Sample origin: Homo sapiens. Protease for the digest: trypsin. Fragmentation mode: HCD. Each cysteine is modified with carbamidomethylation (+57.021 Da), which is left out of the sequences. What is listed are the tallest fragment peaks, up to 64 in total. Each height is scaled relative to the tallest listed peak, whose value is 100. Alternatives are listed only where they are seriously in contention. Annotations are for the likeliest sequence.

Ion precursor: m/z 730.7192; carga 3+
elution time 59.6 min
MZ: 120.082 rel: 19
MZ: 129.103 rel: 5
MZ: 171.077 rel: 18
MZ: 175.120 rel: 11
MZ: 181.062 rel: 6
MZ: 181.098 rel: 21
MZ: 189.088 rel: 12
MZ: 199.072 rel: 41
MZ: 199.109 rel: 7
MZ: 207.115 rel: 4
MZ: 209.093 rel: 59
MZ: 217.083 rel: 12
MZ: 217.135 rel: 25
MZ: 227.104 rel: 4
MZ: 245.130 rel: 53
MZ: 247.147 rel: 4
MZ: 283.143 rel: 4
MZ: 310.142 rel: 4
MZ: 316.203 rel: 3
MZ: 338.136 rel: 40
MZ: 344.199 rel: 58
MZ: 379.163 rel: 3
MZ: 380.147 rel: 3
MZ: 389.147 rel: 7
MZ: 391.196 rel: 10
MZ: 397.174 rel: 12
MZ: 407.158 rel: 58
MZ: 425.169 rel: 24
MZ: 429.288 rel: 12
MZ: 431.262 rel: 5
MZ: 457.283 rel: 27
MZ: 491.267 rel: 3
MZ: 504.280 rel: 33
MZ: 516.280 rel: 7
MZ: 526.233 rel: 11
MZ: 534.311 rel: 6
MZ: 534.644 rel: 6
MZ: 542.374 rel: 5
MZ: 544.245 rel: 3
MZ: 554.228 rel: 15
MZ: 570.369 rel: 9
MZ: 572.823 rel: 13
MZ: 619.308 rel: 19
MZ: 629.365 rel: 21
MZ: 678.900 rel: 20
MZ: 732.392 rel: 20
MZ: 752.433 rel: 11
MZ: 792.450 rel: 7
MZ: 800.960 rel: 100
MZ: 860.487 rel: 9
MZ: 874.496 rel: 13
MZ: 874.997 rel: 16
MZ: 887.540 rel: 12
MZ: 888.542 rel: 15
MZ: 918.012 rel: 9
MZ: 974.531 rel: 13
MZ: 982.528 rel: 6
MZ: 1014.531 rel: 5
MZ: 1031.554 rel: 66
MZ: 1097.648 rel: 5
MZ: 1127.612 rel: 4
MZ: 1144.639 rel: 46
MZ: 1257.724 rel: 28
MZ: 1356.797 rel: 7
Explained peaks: imm. F at 120.082, y_1 at 175.120, int. ES-CO at 189.088, int. ES-H2O at 199.072, a_2 at 199.109, b_2-H2O at 209.093, int. ES at 217.083, int. FP-CO at 217.135, b_2 at 227.104, int. FP at 245.130, int. FV at 247.147, b_3-H2O at 338.136, int. PFV at 344.199, y_3 at 391.196, b_4-H2O at 425.169, int. PFVI at 457.283, int. FPFV at 491.267, y_4 at 504.280, y_9++ at 516.280, int. PFVIL at 570.369, y_10++ at 572.823, y_5 at 619.308, y_11++ at 629.365, y_12++ at 678.900, y_6 at 732.392, y_13++ at 752.433, y_14-NH3++ at 792.450, y_14++ at 800.960, y_7 at 860.487, y_15++ at 874.496, y_15++ iso1 at 874.997, y_16++ at 918.012, y_8 at 974.531, y_17++ at 982.528, y_9-NH3 at 1014.531, y_9 at 1031.554, y_10-NH3 at 1127.612, y_10 at 1144.639, y_11 at 1257.724, y_12 at 1356.797
Leading candidate: EPESFPFVILGNKIDISER, high, 99%
Mods: none | Chemical formula: C100H156N24O31 | Mass error: -0.5 ppm | Share of listed intensity explained: 78% | Source protein: Ras-related protein Rab-9A (RAB9A, P51151) | Position in protein: 113-131 | Observed mass: 2189.136 Da